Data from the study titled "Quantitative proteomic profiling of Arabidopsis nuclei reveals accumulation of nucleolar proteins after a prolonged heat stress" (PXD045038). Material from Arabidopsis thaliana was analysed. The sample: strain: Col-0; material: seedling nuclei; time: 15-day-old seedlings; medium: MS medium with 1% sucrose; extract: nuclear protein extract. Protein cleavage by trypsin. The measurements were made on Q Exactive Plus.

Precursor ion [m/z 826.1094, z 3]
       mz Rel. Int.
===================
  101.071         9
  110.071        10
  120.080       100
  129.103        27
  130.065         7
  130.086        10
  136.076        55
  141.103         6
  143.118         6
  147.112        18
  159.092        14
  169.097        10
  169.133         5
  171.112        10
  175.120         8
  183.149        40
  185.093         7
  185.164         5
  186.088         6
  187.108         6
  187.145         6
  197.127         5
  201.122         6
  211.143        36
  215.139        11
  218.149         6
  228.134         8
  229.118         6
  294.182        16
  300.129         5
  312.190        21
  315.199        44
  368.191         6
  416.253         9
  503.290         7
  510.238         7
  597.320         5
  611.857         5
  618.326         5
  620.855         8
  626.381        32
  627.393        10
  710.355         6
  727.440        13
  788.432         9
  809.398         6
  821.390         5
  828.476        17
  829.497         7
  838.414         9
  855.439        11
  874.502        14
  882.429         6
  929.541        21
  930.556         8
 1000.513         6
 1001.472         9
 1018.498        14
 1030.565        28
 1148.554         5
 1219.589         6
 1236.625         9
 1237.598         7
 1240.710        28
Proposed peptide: AGGNLNSLGAYFAPLTTTTPLTPAK
Estimated probability: 99%
Could also be: none
Calculated mass: 2475.3009 Da
Error: +2.2 ppm
Bond coverage: 14 of 24
Order taken from the database: A1-G3, L5-A10, F12-A13, P14-L15, P20-L21
What each peak is: 147.112 = y1 | 218.149 = y2 | 315.199 = y3 | 416.253 = y4 | 626.381 = y6 | 727.440 = y7 | 828.476 = y8 | 929.541 = y9 | 1030.565 = y10 | 1240.710 = y12 | 620.855 = y12 2+ | 186.088 = b3 | 300.129 = b4 | 855.439 = b10 | 1018.498 = b11 | 1236.625 = b13 | 129.103 = y1-H2O | 130.086 = y1-NH3 | 201.122 = y2-NH3 | 611.857 = y12-H2O 2+ | 510.238 = b6-NH3 | 710.355 = b8-NH3 | 838.414 = b10-NH3 | 1001.472 = b11-NH3 | 1148.554 = b12-NH3 | 1219.589 = b13-NH3 | 101.071 = a2 | 141.103 = int AP-CO | 143.118 = int LG-CO | 169.097 = int AP | 171.112 = int LG | 183.149 = int PL-CO | 187.145 = int LT-CO | 197.127 = int LT-H2O | 211.143 = int PL | 215.139 = int LT | 228.134 = int NL | 294.182 = int PLT-H2O | 312.190 = int PLT | 120.080 = F immonium | 136.076 = Y immonium